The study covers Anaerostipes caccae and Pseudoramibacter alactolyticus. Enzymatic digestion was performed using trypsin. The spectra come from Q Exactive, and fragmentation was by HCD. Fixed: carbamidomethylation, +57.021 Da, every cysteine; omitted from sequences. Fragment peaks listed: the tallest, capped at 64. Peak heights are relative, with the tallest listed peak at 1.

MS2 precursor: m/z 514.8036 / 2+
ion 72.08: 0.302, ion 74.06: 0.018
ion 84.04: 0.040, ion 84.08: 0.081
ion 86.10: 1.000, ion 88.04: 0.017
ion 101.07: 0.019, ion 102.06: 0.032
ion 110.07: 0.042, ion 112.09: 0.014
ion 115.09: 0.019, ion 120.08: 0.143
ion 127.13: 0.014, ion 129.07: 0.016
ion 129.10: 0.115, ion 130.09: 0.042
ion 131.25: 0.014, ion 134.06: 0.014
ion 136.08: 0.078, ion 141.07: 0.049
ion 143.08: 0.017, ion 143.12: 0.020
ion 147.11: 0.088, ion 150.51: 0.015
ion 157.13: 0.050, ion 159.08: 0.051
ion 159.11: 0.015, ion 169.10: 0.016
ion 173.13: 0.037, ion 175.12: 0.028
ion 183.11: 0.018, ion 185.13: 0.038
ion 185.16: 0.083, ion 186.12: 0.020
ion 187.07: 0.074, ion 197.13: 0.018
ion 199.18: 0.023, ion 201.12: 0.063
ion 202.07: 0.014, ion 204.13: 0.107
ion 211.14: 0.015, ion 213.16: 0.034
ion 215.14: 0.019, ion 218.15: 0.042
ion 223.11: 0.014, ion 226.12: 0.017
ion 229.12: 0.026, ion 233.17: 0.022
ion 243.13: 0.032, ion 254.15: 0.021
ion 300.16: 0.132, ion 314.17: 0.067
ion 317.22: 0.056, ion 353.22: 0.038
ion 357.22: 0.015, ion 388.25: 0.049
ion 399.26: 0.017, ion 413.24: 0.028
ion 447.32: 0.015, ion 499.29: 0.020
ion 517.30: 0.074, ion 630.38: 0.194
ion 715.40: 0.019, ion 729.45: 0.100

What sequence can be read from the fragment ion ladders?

Given a precursor m/z of 514.8036 and a charge of 2+, the neutral mass equals 1027.593 Da.

We read the y series from the C-terminus, starting from water plus a proton (19.018):
y1 147.11: +128.09 = K
y2 204.13: +57.02 = G
y3 317.22: +113.09 = L/I
y4 388.25: +71.03 = A
y5 517.30: +129.05 = E
y6 630.38: +113.08 = L/I
y7 729.45: +99.07 = V
Difference between MH+ and the last y ion: 299.15 = a gap that fits L/I + W (order open)

From a start of one proton (1.007), the b ions read from the N-terminal end:
b? 187.07: +186.06 = a gap that fits W, or A + D, or E + G (order open)
b? 300.16: +113.09 = L/I

From these steps alone: [gap 186.06]LVLEALGK. I and L are not distinguished.

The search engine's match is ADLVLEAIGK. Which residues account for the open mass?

186.06: AD, 186.064 by calculation
Its calculated mass is 1027.591 Da, and the precursor gives 1027.593.

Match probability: 99%
Interpreted peaks:
72.08: Imm-V
84.04: Imm-E-H2O
84.08: Imm-K-NH3
86.10: Imm-L/I
88.04: Imm-D
102.06: Imm-E
129.10: y1-H2O+
130.09: y1-NH3+
147.11: y1+
157.13: int AI-CO
159.08: a2+
185.13: int AI
185.16: int LV-CO
186.12: y2-H2O+
187.07: b2+
201.12: int DL-CO
204.13: y2+
213.16: int LV
215.14: int LE-CO
229.12: int DL
243.13: int LE
300.16: b3+
314.17: int LEA
317.22: y3+
388.25: y4+
413.24: int VLEA
499.29: y5-H2O+
517.30: y5+
630.38: y6+
729.45: y7+